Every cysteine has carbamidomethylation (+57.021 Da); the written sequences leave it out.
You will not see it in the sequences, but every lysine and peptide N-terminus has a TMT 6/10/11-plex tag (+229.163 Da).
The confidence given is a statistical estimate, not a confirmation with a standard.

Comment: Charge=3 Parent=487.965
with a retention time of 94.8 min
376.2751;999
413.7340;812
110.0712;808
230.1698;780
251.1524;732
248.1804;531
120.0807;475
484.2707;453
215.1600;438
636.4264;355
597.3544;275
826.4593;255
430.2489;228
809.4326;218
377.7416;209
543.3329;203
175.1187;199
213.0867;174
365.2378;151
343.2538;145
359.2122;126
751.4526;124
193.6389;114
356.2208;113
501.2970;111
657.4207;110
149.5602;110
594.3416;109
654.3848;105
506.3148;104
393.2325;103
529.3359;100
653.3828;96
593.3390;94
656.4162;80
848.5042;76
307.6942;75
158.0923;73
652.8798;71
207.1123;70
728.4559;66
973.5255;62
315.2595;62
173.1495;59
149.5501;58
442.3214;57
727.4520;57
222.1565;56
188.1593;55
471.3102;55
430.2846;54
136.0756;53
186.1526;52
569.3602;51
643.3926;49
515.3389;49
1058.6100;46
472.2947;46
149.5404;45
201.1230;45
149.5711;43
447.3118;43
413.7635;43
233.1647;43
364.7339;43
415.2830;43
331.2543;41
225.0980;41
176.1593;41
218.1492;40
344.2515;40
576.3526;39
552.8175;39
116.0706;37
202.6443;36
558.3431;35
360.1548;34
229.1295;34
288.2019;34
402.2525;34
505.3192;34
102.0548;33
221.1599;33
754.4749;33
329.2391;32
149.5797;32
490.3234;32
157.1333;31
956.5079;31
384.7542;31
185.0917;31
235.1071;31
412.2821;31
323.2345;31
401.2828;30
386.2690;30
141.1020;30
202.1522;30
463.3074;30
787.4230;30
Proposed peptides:
* RDLPDFLK [99%]
Calculated mass: 1460.8757 Da; Measured neutral mass: 1460.873 Da; Order taken from the database: none
Identified fragments: 120.0807 -> F immonium, 185.0917 -> internal PD-CO, 193.6389 -> b1 2+, 213.0867 -> internal PD, 230.1698 -> intact tag, 251.1524 -> b2 2+, 307.6942 -> b3 2+, 356.2208 -> b4 2+, 360.1548 -> internal PDF, 376.2751 -> y1, 386.2690 -> b1, 413.7340 -> b5 2+, 472.2947 -> y6-H2O 2+, 484.2707 -> b2-NH3, 501.2970 -> b2, 597.3544 -> b3-NH3, 636.4264 -> y3, 751.4526 -> y4, 809.4326 -> b5-NH3, 826.4593 -> b5, 848.5042 -> y5, 956.5079 -> b6-NH3, 973.5255 -> b6, 1058.6100 -> y7-H2O

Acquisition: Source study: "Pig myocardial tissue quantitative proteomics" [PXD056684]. Organism: Sus scrofa domesticus. The sample: strain: Large White; material: myocardial tissue. Enzymatic digestion was performed using trypsin. How were the spectra acquired? On Orbitrap Fusion, using HCD.